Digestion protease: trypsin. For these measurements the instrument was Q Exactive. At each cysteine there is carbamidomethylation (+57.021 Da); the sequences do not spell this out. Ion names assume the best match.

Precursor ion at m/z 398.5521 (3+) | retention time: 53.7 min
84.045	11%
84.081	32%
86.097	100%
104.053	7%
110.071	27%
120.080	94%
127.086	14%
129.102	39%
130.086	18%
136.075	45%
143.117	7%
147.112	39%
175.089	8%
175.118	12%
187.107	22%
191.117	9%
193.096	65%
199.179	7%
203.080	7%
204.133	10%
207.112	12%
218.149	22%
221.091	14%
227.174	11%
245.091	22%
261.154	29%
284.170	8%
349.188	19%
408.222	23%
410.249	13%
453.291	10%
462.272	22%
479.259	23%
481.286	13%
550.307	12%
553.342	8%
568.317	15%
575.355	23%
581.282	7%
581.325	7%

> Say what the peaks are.
* 147.112 = y1 +K
* 204.133 = y2 +G
* 261.154 = y3 +G
* 408.222 = y4 +F
* 479.259 = y5 +A
* 410.249 = b4
* 481.286 = b5 +A
* 568.317 = b6 +S
* 129.102 = y1-H2O
* 130.086 = y1-NH3
* 187.107 = y2-NH3
* 550.307 = b6-H2O
* 349.188 = b7-H2O++
* 453.291 = a5
* 84.081 = immonium K-NH3
* 120.080 = immonium F

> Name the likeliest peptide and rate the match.
- RPVGASFAFGGK (secure, 99%)

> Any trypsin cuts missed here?
Missed cleavages: none.

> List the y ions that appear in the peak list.
y1, y2, y3, y4 and y5.